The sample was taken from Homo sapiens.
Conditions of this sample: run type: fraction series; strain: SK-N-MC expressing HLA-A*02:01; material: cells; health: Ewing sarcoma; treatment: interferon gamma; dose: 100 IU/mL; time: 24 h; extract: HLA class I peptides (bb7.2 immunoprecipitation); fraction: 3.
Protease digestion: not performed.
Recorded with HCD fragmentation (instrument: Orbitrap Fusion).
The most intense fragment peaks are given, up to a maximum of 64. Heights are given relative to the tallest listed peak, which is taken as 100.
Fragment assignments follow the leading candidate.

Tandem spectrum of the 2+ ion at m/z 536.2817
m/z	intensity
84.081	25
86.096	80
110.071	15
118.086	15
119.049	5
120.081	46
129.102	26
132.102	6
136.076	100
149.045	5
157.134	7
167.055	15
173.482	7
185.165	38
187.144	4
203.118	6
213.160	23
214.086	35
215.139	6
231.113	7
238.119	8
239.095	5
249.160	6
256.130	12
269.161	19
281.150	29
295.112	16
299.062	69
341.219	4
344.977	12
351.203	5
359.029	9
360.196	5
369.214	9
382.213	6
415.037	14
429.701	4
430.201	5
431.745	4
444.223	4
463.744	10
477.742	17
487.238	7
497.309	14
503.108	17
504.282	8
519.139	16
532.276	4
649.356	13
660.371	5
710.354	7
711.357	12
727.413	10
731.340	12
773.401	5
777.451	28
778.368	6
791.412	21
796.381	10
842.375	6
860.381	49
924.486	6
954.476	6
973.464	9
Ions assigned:
ion	m/z
y1 +V	118.09
y2 +Y	281.15
y6	649.36
y7 +K	777.45
y8 +M[+15.9949]	924.49
b2 +FM[+15.9949]	295.11
b7	791.41
b8 +Y	954.48
b8 2+	477.74
b2-CH4SO	231.11
b7-CH4SO	727.41
b7-H2O	773.40
prec-CH4SO 2+	504.28
int. PGT-H2O	238.12
int. PGT	256.13
int. PGTL	369.21
int. PGTLY	532.28
K-NH3 immonium	84.08
L/I immonium	86.10
F immonium	120.08
Y immonium	136.08
Top candidate: FM[+15.9949]KPGTLYV
Confidence in the match: 99%
Error: +1.7 ppm; Bond coverage: 5 of 8; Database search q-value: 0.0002; Source protein: DNA-3-methyladenine glycosylase (MPG, P29372); Species: Homo sapiens